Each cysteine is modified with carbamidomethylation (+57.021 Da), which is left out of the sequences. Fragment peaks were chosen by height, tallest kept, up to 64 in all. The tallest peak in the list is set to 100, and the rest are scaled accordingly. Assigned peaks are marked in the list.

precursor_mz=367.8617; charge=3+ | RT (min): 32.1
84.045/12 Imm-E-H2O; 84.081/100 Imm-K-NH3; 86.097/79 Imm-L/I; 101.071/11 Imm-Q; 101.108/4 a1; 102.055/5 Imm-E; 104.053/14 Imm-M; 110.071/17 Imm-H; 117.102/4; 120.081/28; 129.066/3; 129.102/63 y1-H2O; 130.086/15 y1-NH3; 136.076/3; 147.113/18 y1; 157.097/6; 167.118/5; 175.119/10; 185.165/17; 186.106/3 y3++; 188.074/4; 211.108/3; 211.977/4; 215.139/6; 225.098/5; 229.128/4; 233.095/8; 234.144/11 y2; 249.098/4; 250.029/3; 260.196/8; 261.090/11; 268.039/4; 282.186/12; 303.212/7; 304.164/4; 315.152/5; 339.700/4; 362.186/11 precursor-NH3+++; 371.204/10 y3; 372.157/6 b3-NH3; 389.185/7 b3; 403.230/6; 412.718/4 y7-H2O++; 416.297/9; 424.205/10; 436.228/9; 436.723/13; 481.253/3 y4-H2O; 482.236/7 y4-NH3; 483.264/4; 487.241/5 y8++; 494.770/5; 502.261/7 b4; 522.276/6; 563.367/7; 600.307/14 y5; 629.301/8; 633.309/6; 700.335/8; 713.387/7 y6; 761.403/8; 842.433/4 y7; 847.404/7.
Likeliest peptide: KMEITQHSK (almost certain, 99%)
Modifications: none
Molecular formula: C46H80N14O15S
Calculated monoisotopic mass: 1100.5648 Da
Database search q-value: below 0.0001
From protein: Large ribosomal subunit protein eL43 (RpL37A, Q9VMU4)
Measured neutral mass: 1100.563 Da

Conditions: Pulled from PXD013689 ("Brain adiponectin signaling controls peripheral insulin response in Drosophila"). The sample was sourced from Drosophila melanogaster. Sample details: material: whole larvae lysate; extract: anti-Myc immunoprecipitation. Protein digestion was performed with trypsin. Note that the instrument was Q Exactive.